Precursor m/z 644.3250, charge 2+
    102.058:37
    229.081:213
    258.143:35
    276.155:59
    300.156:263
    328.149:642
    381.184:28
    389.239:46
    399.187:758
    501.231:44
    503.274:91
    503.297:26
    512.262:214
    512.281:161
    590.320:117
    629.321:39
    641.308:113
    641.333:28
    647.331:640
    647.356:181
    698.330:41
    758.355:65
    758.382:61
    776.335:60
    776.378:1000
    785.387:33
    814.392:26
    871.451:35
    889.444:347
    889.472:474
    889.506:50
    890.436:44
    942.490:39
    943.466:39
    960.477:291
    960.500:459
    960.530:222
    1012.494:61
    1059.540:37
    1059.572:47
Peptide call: [Acetyl]-GEVALEGSNLEK
Certainty: 99%
Runners-up: nothing close
Modifications: acetylation on the N-terminus
Molecular formula: C54H90N14O22
Matched intensity: 77%
Cleavages seen: 9 of 11
Precursor neutral mass: 1286.635 Da
Order not fixed by the main ion series: G1-E2, E11-K12
Labelled peaks:
229.081 → b(2)
258.143 → y(2)-H2O
276.155 → y(2)
300.156 → a(3)
328.149 → b(3)
381.184 → b(4)-H2O
389.239 → y(3)
399.187 → b(4)
503.274 → y(4)
512.262 → b(5)
590.320 → y(5)
629.321 → y(6)-H2O
641.308 → b(6)
647.331 → y(6)
698.330 → b(7)
758.355 → y(7)-H2O
776.378 → y(7)
871.451 → y(8)-H2O
889.472 → y(8)
942.490 → y(9)-H2O
943.466 → y(9)-NH3
960.500 → y(9)
1012.494 → b(10)
1059.572 → y(10)

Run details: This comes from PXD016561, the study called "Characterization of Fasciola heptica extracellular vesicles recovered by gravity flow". The specimen is from Fasciola hepatica. Sample conditions: material: extracellular vesicles from excretory-secretory products; time: adult stage, 5 h culture; extract: gravity flow dialysis isolation. Digested with trypsin.